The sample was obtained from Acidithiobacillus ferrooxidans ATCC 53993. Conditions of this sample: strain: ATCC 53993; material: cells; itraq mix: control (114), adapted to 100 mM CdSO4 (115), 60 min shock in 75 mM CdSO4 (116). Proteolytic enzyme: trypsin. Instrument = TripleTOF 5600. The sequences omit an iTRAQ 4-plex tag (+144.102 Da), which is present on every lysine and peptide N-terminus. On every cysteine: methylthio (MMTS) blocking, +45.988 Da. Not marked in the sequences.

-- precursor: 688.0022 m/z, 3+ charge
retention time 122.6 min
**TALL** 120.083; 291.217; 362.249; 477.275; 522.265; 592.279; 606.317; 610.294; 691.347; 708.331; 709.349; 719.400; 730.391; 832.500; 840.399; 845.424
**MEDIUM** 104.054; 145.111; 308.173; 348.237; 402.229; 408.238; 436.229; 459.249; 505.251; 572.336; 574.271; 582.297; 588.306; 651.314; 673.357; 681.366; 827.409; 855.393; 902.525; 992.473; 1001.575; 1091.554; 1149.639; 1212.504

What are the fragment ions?
291.217 (y1+); 362.249 (y2+); 477.275 (y3+); 606.317 (y4+); 719.400 (y5+); 1091.554 (y9+); 436.229 (b3+); 610.294 (b5+); 840.399 (b7+); 588.306 (y4-H2O+); 505.251 (b4-H2O+); 592.279 (b5-H2O+); 691.347 (b6-H2O+); 1212.504 (b11-H2O+); 408.238 (a3+); 582.297 (a5+); 104.054 (imm(M))

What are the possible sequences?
{"SGFSSVMMDGSLLEDAK": "very strong, 99%"}

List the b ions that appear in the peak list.
b3, b5 and b7.